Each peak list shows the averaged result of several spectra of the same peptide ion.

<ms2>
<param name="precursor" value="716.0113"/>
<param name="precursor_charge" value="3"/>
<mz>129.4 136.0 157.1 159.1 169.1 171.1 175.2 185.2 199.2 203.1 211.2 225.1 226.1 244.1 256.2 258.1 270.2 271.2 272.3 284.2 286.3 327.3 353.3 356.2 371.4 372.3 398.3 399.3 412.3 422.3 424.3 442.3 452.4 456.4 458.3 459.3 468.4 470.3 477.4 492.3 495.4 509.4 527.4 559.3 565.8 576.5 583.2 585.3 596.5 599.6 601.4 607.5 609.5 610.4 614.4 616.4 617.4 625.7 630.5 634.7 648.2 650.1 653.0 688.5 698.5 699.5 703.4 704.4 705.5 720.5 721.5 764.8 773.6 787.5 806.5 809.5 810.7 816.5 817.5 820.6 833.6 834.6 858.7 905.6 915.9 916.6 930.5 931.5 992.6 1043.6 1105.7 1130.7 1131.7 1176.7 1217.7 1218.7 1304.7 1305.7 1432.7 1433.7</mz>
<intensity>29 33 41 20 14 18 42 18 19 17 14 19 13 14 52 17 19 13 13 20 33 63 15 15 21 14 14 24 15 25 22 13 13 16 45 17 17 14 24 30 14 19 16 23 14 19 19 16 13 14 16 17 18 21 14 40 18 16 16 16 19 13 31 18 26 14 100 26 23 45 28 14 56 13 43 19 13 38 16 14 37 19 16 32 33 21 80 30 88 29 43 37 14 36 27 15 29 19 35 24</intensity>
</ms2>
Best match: SDIN[+0.9840]GLLGASSSINLSGHSC[+57.0215]R (confidence 99%)
PTMs: deamidation on N4 and carbamidomethylation on C20
Calculated mass: 2145.0120 Da
Stretches of unproven order: S1-D2, G5-L6, S19-C20
Fragment ions:
- y1-H2O, 157.1
- y1, 175.2
- b2-H2O, 185.2
- b2, 203.1
- y3, 422.3
- b10-H2O²⁺, 456.4
- b5-H2O, 470.3
- y4, 559.3
- y10²⁺, 565.8
- b6, 601.4
- y5, 616.4
- y5+i, 617.4
- y12²⁺, 653.0
- y13²⁺, 688.5
- y6, 703.4
- y6+i, 704.4
- y15²⁺, 773.6
- y7, 816.5
- y7+i, 817.5
- y17²⁺, 858.7
- y18²⁺, 915.9
- y8, 930.5
- y8+i, 931.5
- y9, 1043.6
- y10, 1130.7
- y10+i, 1131.7
- y11, 1217.7
- y11+i, 1218.7
- y12, 1304.7
- y12+i, 1305.7
- y14, 1432.7
- y14+i, 1433.7

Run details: organism=Zea mays. The fragmentation method was HCD. Expect fragment mass errors of up to 0.5 m/z.